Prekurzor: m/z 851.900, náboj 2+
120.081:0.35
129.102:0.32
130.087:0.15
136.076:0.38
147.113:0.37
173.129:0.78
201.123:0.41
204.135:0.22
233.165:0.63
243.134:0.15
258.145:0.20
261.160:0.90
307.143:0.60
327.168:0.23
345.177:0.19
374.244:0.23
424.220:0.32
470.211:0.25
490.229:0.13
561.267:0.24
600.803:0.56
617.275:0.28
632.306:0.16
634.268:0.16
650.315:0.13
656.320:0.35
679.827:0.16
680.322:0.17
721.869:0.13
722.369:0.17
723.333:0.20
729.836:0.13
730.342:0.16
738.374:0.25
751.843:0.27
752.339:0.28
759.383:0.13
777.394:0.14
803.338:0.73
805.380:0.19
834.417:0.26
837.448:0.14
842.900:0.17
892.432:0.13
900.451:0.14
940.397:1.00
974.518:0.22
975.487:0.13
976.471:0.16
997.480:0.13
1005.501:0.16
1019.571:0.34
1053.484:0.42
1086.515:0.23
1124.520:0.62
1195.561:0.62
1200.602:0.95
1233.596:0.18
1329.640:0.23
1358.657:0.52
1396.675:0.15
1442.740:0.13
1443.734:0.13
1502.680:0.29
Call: SLGSYAALHGEFYC(+57.02)K (99%)
Formula: C77H111N19O23S
Species: Homo sapiens
Residues the ladder does not order: S1-L2, G10-E11
Fragment ions: immonium F (120.081), y1-18 (129.102), y1-17 (130.087), immonium Y (136.076), y1 (147.113), a2 (173.129), b2 (201.123), b3 (258.145), y2 (307.143), b4-18 (327.168), b4 (345.177), y3 (470.211), b5-18 (490.229), b6-18 (561.267), y4 (617.275), b7-18 (632.306), b7 (650.315), y12^2 (723.333), y13^2 (751.843), y13^2+i (752.339), y6 (803.338), precursor-18^2 (842.900), b9 (900.451), y7 (940.397), y8 (1053.484), b11 (1086.515), y9 (1124.520), y10 (1195.561), b12 (1233.596), y13 (1502.680)

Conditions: Source organism: Homo sapiens. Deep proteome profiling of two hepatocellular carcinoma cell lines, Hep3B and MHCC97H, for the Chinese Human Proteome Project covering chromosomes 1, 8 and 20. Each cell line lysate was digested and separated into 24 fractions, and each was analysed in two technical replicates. Experimental condition: run type: fraction series; strain: Hep3B; material: cells; health: hepatocellular carcinoma; method: Q Exactive, data-dependent LC-MS/MS; fraction: fraction 8. Fragmentation method: HCD.